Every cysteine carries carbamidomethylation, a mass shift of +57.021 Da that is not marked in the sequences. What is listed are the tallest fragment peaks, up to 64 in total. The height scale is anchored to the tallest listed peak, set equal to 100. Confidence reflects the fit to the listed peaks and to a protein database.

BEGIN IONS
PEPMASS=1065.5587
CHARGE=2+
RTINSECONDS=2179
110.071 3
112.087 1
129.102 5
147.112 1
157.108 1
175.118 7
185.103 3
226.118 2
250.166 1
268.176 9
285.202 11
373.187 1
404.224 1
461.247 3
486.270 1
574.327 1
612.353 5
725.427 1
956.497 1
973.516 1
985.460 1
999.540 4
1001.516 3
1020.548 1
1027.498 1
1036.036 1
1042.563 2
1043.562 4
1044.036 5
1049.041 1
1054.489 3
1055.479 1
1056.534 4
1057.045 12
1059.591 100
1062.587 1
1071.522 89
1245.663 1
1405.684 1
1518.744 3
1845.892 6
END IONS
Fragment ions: {"175.118": "y1", "404.224": "y4", "461.247": "y5", "574.327": "y6", "1059.591": "y10", "1245.663": "y12", "1405.684": "y13", "1845.892": "y17", "1001.516": "y18++", "285.202": "b2", "725.427": "b6", "956.497": "b8", "1071.522": "b9", "157.108": "y1-H2O", "1042.563": "y10-NH3", "268.176": "b2-NH3", "1054.489": "b9-NH3", "1057.045": "p-NH3++", "226.118": "int PQ", "373.187": "int PQF", "486.270": "int PQFI", "112.087": "imm. R-NH3"}
Suggested sequence: KRPTEICADPQFIIGGATR
Confidence: very strong
Alternative assignments: none close
Modified residues: only the fixed ones | Formula: C92H152N28O28S | Precursor error: -1.1 ppm | Backbone bonds with an ion: 10 of 18 | Protein: Calpain-2 catalytic subunit (CAPN2, P17655) | Neutral mass: 2129.103 Da | Residues the ladder does not order: P3-I6, P10-I13, G16-T18

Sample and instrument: Species sampled: Homo sapiens. Recorded for this sample: run type: fraction series; strain: MHCC97H; material: cells; health: hepatocellular carcinoma; method: Q Exactive, data-dependent LC-MS/MS. Fragment ions were generated by HCD.